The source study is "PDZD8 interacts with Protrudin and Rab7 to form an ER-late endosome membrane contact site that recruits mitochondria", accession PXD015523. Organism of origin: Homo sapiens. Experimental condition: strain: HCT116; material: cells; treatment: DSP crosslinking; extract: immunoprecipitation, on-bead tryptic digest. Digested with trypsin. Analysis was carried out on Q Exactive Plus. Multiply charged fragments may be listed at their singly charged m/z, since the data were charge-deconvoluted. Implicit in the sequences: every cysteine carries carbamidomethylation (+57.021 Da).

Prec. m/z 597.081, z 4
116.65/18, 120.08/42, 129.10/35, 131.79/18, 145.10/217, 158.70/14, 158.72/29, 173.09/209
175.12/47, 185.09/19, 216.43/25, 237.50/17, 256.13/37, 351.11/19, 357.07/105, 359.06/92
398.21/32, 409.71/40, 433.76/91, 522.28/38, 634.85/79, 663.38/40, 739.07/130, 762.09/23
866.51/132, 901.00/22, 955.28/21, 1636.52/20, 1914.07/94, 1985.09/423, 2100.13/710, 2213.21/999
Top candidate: TALDAFGRIDVVVNNAGILRDR 0.90
PTMs: none; Chemical formula: C103H173N33O32; Calculated monoisotopic mass: 2384.2924 Da; Bond coverage: 7 of 21; Organism: Homo sapiens; Neutral mass: 2384.295 Da
Fragment annotation:
116.65/18 (none), 120.08/42 (imm. F), 129.10/35 (none), 131.79/18 (none), 145.10/217 (a_2), 158.70/14 (none), 158.72/29 (none), 173.09/209 (b_2)
175.12/47 (y_1), 185.09/19 (none), 216.43/25 (none), 237.50/17 (none), 256.13/37 (none), 351.11/19 (none), 357.07/105 (none), 359.06/92 (none)
398.21/32 (none), 409.71/40 (none), 433.76/91 (none), 522.28/38 (none), 634.85/79 (none), 663.38/40 (y_12(2+)), 739.07/130 (none), 762.09/23 (y_21(3+))
866.51/132 (none), 901.00/22 (none), 955.28/21 (none), 1636.52/20 (none), 1914.07/94 (y_17), 1985.09/423 (y_18), 2100.13/710 (y_19), 2213.21/999 (y_20)